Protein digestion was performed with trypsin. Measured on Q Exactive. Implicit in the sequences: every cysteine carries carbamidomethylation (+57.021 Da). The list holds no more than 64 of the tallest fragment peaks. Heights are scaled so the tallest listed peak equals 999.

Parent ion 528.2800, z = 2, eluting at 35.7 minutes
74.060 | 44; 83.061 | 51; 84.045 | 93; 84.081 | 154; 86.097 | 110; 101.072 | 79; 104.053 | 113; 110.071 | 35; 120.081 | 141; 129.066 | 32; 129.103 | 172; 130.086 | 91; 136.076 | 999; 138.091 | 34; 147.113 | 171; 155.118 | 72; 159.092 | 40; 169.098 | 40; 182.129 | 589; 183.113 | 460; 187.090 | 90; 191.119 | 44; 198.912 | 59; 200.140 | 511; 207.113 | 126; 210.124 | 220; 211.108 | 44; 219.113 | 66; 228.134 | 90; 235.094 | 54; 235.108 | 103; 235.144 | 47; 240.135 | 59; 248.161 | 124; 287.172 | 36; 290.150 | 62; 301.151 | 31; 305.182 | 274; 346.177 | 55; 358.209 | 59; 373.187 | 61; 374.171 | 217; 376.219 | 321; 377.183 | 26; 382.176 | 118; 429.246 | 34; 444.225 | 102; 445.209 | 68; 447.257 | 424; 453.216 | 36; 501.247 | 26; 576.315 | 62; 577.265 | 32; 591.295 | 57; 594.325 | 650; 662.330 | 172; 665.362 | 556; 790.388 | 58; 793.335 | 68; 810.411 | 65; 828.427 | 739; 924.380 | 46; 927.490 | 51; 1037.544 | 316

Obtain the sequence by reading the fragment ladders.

Precursor: m/z 528.2800; charge: 2+; neutral mass: 1054.545 Da.

y series, read from the C-terminus, beginning at water plus a proton (19.018):
y1 147.113: +128.095 = K
y2 248.161: +101.048 = T
y3 305.182: +57.021 = G
y4 376.219: +71.037 = A
y5 447.257: +71.038 = A
y6 594.325: +147.068 = F
y7 665.362: +71.037 = A
y8 828.427: +163.065 = Y
y9 927.490: +99.063 = V
How far from the last y ion to MH+? 128.06 = Q

It matches QVYAFAAGTK, which is 1054.545 Da by calculation.

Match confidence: 99%
Assignments: 74.060 [imm T], 84.045 [imm Q-NH3], 84.081 [imm K-NH3], 101.072 [a1], 120.081 [imm F], 129.066 [int. AG], 129.103 [y1-H2O], 130.086 [y1-NH3], 136.076 [imm Y], 147.113 [y1], 191.119 [int. AF-CO], 200.140 [a2], 207.113 [int. YA-CO], 210.124 [b2-H2O], 211.108 [b2-NH3], 219.113 [int. AF], 228.134 [b2], 235.108 [int. YA], 248.161 [y2], 287.172 [y3-H2O], 290.150 [int. AFA], 301.151 [int. AAGT], 305.182 [y3], 358.209 [y4-H2O], 373.187 [b3-H2O], 374.171 [b3-NH3], 376.219 [y4], 382.176 [int. YAF], 429.246 [y5-H2O], 444.225 [b4-H2O], 445.209 [b4-NH3], 447.257 [y5], 453.216 [int. YAFA], 576.315 [y6-H2O], 591.295 [b5-H2O], 594.325 [y6], 662.330 [b6-H2O], 665.362 [y7], 790.388 [b8-H2O], 810.411 [y8-H2O], 828.427 [y8], 927.490 [y9]